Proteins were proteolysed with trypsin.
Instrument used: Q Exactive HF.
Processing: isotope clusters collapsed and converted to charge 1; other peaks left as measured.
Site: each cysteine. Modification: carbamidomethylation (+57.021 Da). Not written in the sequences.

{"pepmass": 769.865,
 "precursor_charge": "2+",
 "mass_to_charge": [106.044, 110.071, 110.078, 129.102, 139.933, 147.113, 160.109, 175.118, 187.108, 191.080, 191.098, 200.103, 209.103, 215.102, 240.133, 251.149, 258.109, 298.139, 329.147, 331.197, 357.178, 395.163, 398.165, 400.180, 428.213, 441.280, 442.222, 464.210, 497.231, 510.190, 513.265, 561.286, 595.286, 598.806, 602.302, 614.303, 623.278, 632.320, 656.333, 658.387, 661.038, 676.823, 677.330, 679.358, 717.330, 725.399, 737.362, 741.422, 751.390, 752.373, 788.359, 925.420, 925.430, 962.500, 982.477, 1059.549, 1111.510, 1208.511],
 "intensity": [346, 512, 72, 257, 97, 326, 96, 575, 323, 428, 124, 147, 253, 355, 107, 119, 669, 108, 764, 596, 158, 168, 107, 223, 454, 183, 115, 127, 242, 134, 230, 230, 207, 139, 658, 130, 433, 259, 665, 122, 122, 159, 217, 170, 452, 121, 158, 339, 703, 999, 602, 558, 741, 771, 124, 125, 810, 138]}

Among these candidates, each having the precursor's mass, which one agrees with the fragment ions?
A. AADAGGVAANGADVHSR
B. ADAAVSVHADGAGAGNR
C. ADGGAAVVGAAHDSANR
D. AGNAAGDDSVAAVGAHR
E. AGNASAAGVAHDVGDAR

Candidate B: ADAAVSVHADGAGAGNR. Matches (b and y ions) = 4 for A, 10 for B, 1 for C, 1 for D and 1 for E.

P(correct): 0.90
Assigned peaks: 110.071 is Imm-H; 175.118 is y(1); 200.103 is internal AGA; 258.109 is b(3); 329.147 is b(4); 357.178 is internal DAAV; 428.213 is b(5); 497.231 is b(6)-H2O; 602.302 is y(7); 614.303 is b(7); 632.320 is y(14)-H2O++; 717.330 is y(8); 788.359 is y(9); 925.420 is y(10); 1111.510 is y(12)